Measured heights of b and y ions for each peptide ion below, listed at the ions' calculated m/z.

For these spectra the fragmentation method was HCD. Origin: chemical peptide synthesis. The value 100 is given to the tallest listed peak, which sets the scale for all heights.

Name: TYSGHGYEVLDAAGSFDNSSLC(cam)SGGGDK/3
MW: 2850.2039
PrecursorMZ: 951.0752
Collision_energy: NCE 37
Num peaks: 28
147.113 25 y1
262.140 14 y2
265.118 16 b2
319.161 21 y3
376.183 37 y4
433.204 58 y5
448.183 14 b8^2
497.717 14 b9^2
520.236 95 y6
546.231 25 b5
554.259 9 b10^2
603.252 28 b6
611.772 18 b11^2
680.267 100 y7
766.315 33 b7
793.351 46 y8
880.383 51 y9
895.358 93 b8
967.415 50 y10
994.427 72 b9
1081.458 28 y11
1107.510 16 b10
1196.485 36 y12
1222.537 31 b11
1293.575 15 b12
1343.553 10 y13
1364.612 6 b13
1487.607 12 y15

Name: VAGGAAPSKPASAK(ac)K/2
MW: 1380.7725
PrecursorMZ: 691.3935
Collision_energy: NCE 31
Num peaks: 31
147.113 7 y1
171.113 8 b2
228.134 2 b3
285.156 6 b4
317.218 8 y2
356.193 17 b5
388.255 3 y3
427.230 16 b6
475.287 5 y4
478.282 21 y9^2
513.801 18 y10^2
546.325 1 y5
549.319 4 y11^2
577.830 7 y12^2
606.341 40 y13^2
611.315 1 b8
641.859 28 y14^2
643.377 37 y6
739.410 2 b9
771.472 5 y7
858.504 6 y8
907.500 1 b11
955.557 100 y9
994.532 1 b12
1026.594 21 y10
1065.569 4 b13
1097.631 4 y11
1154.653 2 y12
1211.674 9 y13
1235.674 4 b14
1282.711 1 y14

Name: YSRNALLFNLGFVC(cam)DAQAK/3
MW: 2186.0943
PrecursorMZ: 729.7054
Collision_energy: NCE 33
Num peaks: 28
147.113 8 y1
218.150 14 y2
346.208 14 y3
346.655 5 y6^2
353.188 4 b6^2
396.189 7 y7^2
407.204 2 b3
409.730 4 b7^2
417.246 31 y4
483.264 4 b8^2
521.247 3 b4
532.273 24 y5
540.285 8 b9^2
592.284 13 b5
596.827 14 b10^2
692.303 82 y6
705.368 48 b6
791.372 62 y7
818.452 79 b7
938.440 33 y8
965.520 31 b8
995.461 100 y9
1079.563 55 b9
1108.546 14 y10
1192.647 6 b10
1222.589 8 y11
1249.669 17 b11
1396.737 3 b12

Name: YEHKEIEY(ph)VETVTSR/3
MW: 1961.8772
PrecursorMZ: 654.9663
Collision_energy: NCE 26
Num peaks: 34
175.119 5 y1
231.637 1 y4^2
262.151 7 y2
282.161 1 y5^2
293.113 11 b2
346.682 2 y6^2
363.199 35 y3
400.701 2 b6^2
430.172 8 b3
462.267 31 y4
465.222 17 b7^2
558.267 5 b4
563.315 80 y5
582.253 11 y9^2
586.737 100 b8^2
636.271 67 b9^2
638.795 6 y10^2
687.310 11 b5
692.357 93 y6
700.792 53 b10^2
751.316 20 b11^2
767.363 9 y12^2
791.426 25 y7
800.394 13 b6
800.850 6 b12^2
835.893 47 y13^2
851.374 4 b13^2
900.414 5 y14^2
929.436 8 b7
1034.455 15 y8
1163.498 2 y9
1172.466 8 b8
1271.534 6 b9
1400.577 3 b10

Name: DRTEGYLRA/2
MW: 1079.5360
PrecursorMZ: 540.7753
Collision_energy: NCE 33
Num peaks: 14
246.156 3 y2
272.135 5 b2
359.240 2 y3
373.183 2 b3
483.262 100 y8^2
496.251 14 b8^2
502.226 6 b4
522.303 2 y4
559.247 4 b5
579.325 15 y5
708.367 6 y6
722.310 10 b6
809.415 11 y7
835.394 5 b7

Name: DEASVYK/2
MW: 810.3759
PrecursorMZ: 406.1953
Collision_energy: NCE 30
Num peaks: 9
147.113 43 y1
245.077 56 b2
310.176 83 y2
316.114 4 b3
403.146 1 b4
409.245 16 y3
496.277 41 y4
567.314 100 y5
696.356 5 y6

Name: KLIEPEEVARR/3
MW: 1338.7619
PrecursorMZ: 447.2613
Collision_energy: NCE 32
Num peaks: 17
175.119 16 y1
242.186 5 b2
251.166 7 y4^2
315.688 10 y5^2
402.257 4 y3
420.229 14 b7^2
428.735 98 y7^2
484.313 3 b4
493.257 28 y8^2
501.326 5 y4
549.799 100 y9^2
606.341 86 y10^2
630.368 3 y5
759.411 3 y6
839.451 12 b7
856.464 16 y7
985.506 3 y8

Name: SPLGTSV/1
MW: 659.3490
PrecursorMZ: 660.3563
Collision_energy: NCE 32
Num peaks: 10
185.092 100 b2
205.118 38 y2
298.176 70 b3
306.166 9 y3
355.198 83 b4
363.187 9 y4
456.245 69 b5
476.271 10 y5
543.277 20 b6
573.324 45 y6

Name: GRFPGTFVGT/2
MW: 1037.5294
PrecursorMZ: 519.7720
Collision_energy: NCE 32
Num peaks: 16
120.066 20 y1
177.087 22 y2
214.130 4 b2
258.140 19 b5^2
276.155 3 y3
308.664 4 b6^2
361.198 5 b3
382.198 8 b7^2
423.224 1 y4
431.732 3 b8^2
460.243 1 b9^2
515.273 4 b5
616.320 26 b6
763.389 100 b7
862.457 46 b8
919.478 15 b9

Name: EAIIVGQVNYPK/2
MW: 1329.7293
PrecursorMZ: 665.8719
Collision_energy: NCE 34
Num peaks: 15
147.113 5 y1
201.087 99 b2
244.166 47 y2
314.171 92 b3
407.229 24 y3
427.255 18 b4
452.748 1 y8^2
521.272 23 y4
526.324 3 b5
620.340 15 y5
748.399 9 y6
805.420 100 y7
904.489 76 y8
1017.573 35 y9
1130.657 3 y10

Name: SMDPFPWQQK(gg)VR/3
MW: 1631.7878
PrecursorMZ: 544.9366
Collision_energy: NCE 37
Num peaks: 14
175.119 27 y1
219.080 23 b2
274.187 9 y2
334.107 19 b3
431.159 8 b4
479.764 8 y6^2
516.325 20 y3
528.291 58 y7^2
601.825 8 y8^2
644.384 51 y4
772.442 67 y5
958.522 31 y6
1055.574 100 y7
1202.643 8 y8

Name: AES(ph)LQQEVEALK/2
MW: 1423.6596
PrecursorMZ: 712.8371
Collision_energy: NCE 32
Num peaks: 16
147.113 35 y1
201.087 25 b2
260.197 23 y2
331.234 36 y3
368.085 14 b3
460.277 37 y4
472.756 7 y8^2
529.298 2 y9^2
559.345 29 y5
609.228 3 b5
688.388 47 y6
816.446 100 y7
866.329 2 b7
944.505 77 y8
1057.589 21 y9
1224.587 8 y10